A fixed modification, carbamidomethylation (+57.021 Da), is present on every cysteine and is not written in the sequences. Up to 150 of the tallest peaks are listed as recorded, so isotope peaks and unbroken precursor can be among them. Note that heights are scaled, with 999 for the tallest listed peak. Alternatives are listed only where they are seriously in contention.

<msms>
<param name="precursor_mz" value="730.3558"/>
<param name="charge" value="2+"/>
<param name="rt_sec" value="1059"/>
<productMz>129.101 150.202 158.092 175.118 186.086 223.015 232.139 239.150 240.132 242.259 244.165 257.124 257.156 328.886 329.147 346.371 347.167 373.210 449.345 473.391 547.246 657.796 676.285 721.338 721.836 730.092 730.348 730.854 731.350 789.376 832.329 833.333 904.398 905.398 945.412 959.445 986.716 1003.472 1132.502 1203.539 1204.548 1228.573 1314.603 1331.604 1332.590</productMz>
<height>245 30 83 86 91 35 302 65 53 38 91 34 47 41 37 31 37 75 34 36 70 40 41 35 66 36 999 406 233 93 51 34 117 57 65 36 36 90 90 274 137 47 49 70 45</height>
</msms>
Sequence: KQAEVDLEEAN[Deamidated]GR
Conf.: near certain
Modified residues: deamidation on N11
Molecular formula: C59H98N18O25
Theoretical neutral mass: 1458.6951 Da
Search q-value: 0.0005
Organism: Caenorhabditis elegans
Observed mass: 1458.697 Da
Ions assigned: y1 = 175.118; y2 = 232.139; y3 = 347.167; y5 = 547.246; y6 = 676.285; y7 = 789.376; y8 = 904.398; y9 = 1003.472; y10 = 1132.502; y11 = 1203.539; y12 = 1331.604; b2 = 257.156; b11 = 1228.573; y1-NH3 = 158.092; y12-NH3 = 1314.603; y12-NH3 2+ = 657.796; b2-H2O = 239.150; b2-NH3 = 240.132; p-H2O 2+ = 721.338; p-NH3 2+ = 721.836; p 2+ = 730.348; QAE internal = 329.147; p 2+ isotope = 730.854; p 2+ 2nd isotope = 731.350; y8 isotope = 905.398; y11 isotope = 1204.548

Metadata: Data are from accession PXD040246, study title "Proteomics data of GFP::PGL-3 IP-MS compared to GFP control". Species of origin: Caenorhabditis elegans. Sample details: material: embryos; treatment: heat stress (26 °C); extract: GFP-Trap immunoprecipitation. enzyme=trypsin. MS2 spectra: HCD, acquired on Orbitrap Exploris 480.